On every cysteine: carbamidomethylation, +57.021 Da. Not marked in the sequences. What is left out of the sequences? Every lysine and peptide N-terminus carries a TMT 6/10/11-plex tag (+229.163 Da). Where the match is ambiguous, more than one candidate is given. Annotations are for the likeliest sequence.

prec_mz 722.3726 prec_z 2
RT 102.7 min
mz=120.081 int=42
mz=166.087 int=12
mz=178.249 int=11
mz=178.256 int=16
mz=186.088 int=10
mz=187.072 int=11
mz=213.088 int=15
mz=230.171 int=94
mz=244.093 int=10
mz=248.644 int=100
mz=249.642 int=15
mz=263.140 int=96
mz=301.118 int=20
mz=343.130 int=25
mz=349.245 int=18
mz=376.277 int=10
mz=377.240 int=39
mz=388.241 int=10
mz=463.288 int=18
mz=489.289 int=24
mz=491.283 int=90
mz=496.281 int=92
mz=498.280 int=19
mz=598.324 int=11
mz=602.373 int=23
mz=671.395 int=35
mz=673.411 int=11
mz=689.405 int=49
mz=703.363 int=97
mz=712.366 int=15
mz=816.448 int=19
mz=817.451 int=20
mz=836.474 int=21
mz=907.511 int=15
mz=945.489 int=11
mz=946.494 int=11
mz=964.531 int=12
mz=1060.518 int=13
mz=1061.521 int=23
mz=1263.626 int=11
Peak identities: 166.087 -> y1 +F, 388.241 -> b2 +SA, 489.289 -> b3 +T, 602.373 -> b4 +L, 689.405 -> b5 +S, 836.474 -> b6 +F, 907.511 -> b7 +A, 964.531 -> b8 +G, 671.395 -> b5-H2O, 120.081 -> imm. F, 230.171 -> cleaved tag
Matches:
1. SATLSFAGENAF (secure, 99%)
PTMs: only the fixed ones
Theoretical neutral mass: 1442.7244 Da
Bond coverage: 8 of 11
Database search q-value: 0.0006
Protein: Peptide chain release factor 2 (prfB, B8FYY9)
Specificity: one end was not made by the enzyme
Residues the ladder does not order: S1-A2, E9-A11

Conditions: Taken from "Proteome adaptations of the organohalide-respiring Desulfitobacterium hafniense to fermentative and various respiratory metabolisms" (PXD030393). The sample originates from Desulfitobacterium hafniense DCB-2. Sample details: strain: DCB-2; material: cells; extract: OFF-Gel peptide fraction; fraction: 01. The digesting enzyme was trypsin. MS/MS on Orbitrap Fusion Lumos, fragmentation by HCD.